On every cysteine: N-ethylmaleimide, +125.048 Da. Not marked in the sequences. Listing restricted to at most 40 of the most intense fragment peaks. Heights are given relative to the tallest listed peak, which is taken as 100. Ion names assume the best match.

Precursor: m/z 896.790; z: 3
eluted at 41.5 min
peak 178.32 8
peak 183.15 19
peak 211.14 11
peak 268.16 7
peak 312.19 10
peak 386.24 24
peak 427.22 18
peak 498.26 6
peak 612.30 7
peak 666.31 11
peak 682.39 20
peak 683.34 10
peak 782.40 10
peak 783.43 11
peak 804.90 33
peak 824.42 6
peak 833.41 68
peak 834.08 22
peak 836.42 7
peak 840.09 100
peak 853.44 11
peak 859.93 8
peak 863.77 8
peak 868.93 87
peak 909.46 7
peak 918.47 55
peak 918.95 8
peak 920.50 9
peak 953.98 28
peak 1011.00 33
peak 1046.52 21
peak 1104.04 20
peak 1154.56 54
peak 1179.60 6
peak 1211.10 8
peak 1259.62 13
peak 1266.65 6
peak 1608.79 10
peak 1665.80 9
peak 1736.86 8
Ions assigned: 386.24 -> y4, 682.39 -> y7 +PAQ, 783.43 -> y8 +T, 920.50 -> y9 +H, 1179.60 -> y12 +TSA, 1266.65 -> y13 +S, 1608.79 -> y17, 804.90 -> y17++, 1665.80 -> y18 +G, 833.41 -> y18++, 1736.86 -> y19 +A, 868.93 -> y19++, 918.47 -> y20++ +V, 953.98 -> y21++ +A, 1011.00 -> y22++ +N, 1046.52 -> y23++ +A, 1104.04 -> y24++ +D, 1154.56 -> y25++ +T, 1211.10 -> y26++ +I, 1259.62 -> y27++ +P, 840.09 -> y27+++, 863.77 -> y28+++ +A, 268.16 -> b3 +VAP, 782.40 -> b8, 853.44 -> b9 +A, 859.93 -> y19-H2O++, 909.46 -> y20-H2O++, 836.42 -> b9-NH3, 183.15 -> internal PI-CO, 211.14 -> internal PI, 312.19 -> internal PIT, 427.22 -> internal PITD, 498.26 -> internal PITDA
Top candidate: VAPITDANAVAGPSGTSTSAHTPAQPAAK (prob. 0.99)
Mods: none; Monoisotopic mass: 2687.3515 Da; Explained intensity: 91%; Measured neutral mass: 2687.348 Da

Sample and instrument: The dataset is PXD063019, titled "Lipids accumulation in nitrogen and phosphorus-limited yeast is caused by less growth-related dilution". Species in the dataset: Yarrowia lipolytica and Rhodotorula toruloides. The sample: strain: IFO0880; material: cells; method: label-free data-dependent acquisition, Orbitrap Fusion Lumos. Peptides were generated by digestion with trypsin. Method used for fragmentation: HCD.